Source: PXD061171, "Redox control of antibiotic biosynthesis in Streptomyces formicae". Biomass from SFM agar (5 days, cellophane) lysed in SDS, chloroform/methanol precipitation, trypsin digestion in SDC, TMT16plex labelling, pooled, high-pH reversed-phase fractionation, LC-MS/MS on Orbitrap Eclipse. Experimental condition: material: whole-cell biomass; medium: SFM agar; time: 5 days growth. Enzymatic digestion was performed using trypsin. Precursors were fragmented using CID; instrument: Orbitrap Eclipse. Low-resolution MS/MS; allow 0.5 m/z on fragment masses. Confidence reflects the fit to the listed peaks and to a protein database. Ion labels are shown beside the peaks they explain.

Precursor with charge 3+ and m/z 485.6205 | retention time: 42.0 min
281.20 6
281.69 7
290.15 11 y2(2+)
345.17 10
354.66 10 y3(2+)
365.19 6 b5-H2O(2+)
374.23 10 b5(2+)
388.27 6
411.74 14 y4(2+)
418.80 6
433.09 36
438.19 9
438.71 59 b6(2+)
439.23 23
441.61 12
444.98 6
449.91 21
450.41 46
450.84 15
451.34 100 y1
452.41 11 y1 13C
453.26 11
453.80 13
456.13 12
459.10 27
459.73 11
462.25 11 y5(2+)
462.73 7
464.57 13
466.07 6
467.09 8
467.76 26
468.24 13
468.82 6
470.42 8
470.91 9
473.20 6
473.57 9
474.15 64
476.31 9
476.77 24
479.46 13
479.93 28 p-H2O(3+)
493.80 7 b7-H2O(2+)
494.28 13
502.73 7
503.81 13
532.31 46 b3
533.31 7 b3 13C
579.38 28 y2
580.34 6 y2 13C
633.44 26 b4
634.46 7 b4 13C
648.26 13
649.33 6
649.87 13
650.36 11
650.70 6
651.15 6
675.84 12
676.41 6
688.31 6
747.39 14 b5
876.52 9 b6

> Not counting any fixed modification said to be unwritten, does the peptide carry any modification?
Yes, it bears a TMTpro tag on the N-terminus and a TMTpro tag on K8.

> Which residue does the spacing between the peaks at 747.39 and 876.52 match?
The match is glutamate (E): gap 129.13, residue mass 129.04.

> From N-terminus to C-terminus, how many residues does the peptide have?
Number of residues: 8.

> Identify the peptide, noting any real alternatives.
(tmtpro)-GAVTNEQK(tmtpro) [secure, 99%]

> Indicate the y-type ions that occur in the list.
y1, y2, y3, y4 and y5.

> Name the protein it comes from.
Cell division protein FtsX (KY5_3128c, A0A291Q9F0), residues 77 to 84.